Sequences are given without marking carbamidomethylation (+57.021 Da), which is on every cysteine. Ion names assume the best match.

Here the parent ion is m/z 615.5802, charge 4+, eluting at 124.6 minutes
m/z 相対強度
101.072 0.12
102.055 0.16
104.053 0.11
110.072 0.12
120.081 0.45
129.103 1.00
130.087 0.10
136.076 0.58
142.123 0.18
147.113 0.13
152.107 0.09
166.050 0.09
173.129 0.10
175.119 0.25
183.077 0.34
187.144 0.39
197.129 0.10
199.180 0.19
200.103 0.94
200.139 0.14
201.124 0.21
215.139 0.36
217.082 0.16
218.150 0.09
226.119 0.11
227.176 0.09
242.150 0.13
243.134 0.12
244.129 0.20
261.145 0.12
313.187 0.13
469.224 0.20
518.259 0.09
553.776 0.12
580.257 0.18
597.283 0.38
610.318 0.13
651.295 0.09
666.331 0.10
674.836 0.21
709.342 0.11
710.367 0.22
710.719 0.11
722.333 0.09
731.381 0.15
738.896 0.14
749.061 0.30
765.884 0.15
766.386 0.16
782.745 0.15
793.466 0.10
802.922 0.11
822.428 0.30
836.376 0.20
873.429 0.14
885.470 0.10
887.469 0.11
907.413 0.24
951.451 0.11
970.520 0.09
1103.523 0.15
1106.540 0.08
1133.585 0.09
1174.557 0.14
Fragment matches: 129.103 y1-H2O+, 187.144 a2+, 215.139 b2+, 749.061 y21+++, 907.413 y9+, 201.124 y2-NH3+, 674.836 y13++, 836.376 y8+, 580.257 y5+, 102.055 immonium E, 731.381 y14++, 782.745 y22+++, 200.139 y2-H2O+, 313.187 internal-AQL, 147.113 y1+, 610.318 y12++, 553.776 y11++, 101.072 immonium Q, 104.053 immonium M, 710.719 y20+++, 887.469 y17++, 197.129 b2-H2O+, 666.331 y13-NH3++, 130.087 y1-NH3+, 885.470 b8+, 518.259 y10++, 218.150 y2+, 651.295 y6+, 722.333 y7+, 1106.540 y11+
Sequences that fit: {"LTDLDKAQLLEIAKANAAAMCAK": "99%"}
PTMs: only the fixed ones
Precursor mass error: -0.3 ppm
Explained intensity: 44%
Species: Homo sapiens
Observed mass: 2458.292 Da
Order not fixed by the main ion series: L4-K6, A7-Q8, A19-C21

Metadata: The sample was taken from Homo sapiens. Recorded for this sample: strain: K562; material: nuclear fraction; extract: total protein; method: nanoLC-MS/MS Q Exactive Plus, data-dependent. enzyme=trypsin. Fragmentation method: HCD.